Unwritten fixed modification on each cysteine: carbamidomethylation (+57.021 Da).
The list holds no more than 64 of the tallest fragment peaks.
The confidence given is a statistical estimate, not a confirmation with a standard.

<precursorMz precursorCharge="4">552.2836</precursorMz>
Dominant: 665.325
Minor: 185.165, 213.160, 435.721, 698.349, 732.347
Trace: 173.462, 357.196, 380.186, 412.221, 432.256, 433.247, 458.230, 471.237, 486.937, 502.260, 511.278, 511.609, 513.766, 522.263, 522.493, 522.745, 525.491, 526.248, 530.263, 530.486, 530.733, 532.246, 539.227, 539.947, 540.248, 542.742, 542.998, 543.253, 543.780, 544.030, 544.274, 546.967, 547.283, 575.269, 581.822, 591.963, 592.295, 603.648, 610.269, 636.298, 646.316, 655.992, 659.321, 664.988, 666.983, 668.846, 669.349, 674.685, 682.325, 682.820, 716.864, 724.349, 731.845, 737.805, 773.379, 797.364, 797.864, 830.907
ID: IVGYIACTHLHAPPEDSAVR (confidence 99%)
Modifications: only the fixed ones
Mass error: +2.4 ppm
Bonds covered: 10 of 19
Observed mass: 2205.105 Da
Fragment annotation:
- a2, 185.165
- b2, 213.160
- y4, 432.256
- b4, 433.247
- y8^2, 435.721
- y9^2, 471.237
- y5-NH3, 530.263
- y5, 547.283
- y16^3, 591.963
- b16^3, 592.295
- y17^3, 646.316
- y18^3, 665.325
- b12^2, 668.846
- b12^2 iso1, 669.349
- y19^3, 698.349
- y7, 773.379
- y15^2, 830.907

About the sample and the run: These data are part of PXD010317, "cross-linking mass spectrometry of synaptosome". This sample is of Mus musculus origin. Synaptosomes/microsomes isolated by sucrose-gradient centrifugation, cross-linked with 1 mM DSSO, reduced, alkylated, Lys-C/trypsin digested, SCX fractionated; C18 reversed-phase LC on Orbitrap with CID-MS2-MS3-ETD-MS2 acquisition. Sample details: run type: fraction series; strain: C57BL/6; material: cerebellum; extract: synaptosome fraction; treatment: DSSO cross-linking; fraction: SCX fraction 18. The digesting enzyme was trypsin. MS2 spectra: CID, acquired on LTQ Orbitrap Elite.